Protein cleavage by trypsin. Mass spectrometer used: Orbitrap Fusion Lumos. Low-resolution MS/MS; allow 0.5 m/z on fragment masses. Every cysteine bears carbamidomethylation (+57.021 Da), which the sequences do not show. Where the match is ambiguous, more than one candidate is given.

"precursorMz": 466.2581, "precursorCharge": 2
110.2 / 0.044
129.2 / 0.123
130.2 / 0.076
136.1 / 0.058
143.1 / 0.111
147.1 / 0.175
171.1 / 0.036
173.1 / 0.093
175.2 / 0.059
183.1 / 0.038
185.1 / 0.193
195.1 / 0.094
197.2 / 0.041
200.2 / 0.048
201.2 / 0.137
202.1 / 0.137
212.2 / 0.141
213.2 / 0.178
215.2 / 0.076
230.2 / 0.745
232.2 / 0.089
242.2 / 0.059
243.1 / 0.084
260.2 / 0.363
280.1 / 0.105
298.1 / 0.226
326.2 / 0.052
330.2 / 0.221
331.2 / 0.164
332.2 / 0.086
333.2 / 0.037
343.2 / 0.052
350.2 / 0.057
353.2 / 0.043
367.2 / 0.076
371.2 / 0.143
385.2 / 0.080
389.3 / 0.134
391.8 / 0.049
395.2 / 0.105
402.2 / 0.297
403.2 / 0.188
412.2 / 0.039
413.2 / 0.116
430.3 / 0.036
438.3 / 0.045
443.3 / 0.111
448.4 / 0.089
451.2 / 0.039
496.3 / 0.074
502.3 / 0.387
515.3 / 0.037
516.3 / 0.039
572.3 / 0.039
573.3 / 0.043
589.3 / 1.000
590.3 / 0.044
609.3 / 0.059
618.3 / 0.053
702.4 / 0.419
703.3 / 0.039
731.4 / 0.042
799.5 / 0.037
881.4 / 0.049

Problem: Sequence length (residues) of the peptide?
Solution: Length: 8 residues.

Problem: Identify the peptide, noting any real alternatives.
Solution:
1) DNISLEIK, 99%

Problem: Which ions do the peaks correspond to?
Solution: 147.1 [y1], 260.2 [y2], 389.3 [y3], 502.3 [y4], 589.3 [y5], 702.4 [y6], 230.2 [b2], 343.2 [b3], 430.3 [b4], 129.2 [y1-18], 242.2 [y2-18], 243.1 [y2-17], 371.2 [y3-18], 572.3 [y5-17], 799.5 [y7-17], 212.2 [b2-18], 213.2 [b2-17], 326.2 [b3-17], 412.2 [b4-18], 413.2 [b4-17], 202.1 [a2], 402.2 [a4], 515.3 [a5], 590.3 [y5+i], 703.3 [y6+i]

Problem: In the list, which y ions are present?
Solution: y1, y2, y3, y4, y5 and y6.

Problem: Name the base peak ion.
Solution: Peak at m/z 589.3, assigned y5: the last 5 residues (SLEIK), charge 1+.